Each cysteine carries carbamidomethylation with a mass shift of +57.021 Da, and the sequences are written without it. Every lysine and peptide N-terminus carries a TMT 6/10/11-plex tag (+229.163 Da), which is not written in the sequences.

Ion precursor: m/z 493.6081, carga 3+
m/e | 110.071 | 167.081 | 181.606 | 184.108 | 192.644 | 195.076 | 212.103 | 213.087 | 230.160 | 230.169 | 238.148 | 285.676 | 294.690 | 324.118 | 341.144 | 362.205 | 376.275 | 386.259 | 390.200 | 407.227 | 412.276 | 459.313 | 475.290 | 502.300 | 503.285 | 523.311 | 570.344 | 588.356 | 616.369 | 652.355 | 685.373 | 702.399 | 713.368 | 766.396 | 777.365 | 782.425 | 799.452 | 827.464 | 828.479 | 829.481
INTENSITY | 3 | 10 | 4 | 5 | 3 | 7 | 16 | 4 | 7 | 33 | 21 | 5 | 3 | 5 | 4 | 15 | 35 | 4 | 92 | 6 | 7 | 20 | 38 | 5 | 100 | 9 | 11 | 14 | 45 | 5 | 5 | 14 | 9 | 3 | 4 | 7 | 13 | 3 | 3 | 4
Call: CIIPNEM(+15.99)K - secure
Matched intensity: 77% | Backbone bonds with an ion: 7 of 7 | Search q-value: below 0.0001
Fragment ions:
- 184.108: int(PN-CO)
- 212.103: int(PN)
- 230.169: intact tag
- 341.144: int(PNE)
- 362.205: a1
- 376.275: y1
- 390.200: b1
- 459.313: y2-CH4SO
- 475.290: a2
- 503.285: b2
- 523.311: y2
- 588.356: y3-CH4SO
- 616.369: b3
- 652.355: y3
- 702.399: y4-CH4SO
- 766.396: y4
- 799.452: y5-CH4SO
- 827.464: b5

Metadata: Species: Drosophila melanogaster. Sample conditions: material: embryos; time: 18-24 h after egg laying; extract: anti-HA immunoprecipitation; mixed conditions: BRWD3-HA IP and Oregon-R control IP, 3 replicates each. Proteolysis was carried out with trypsin. Fragment spectra were generated by HCD and measured on Orbitrap Fusion.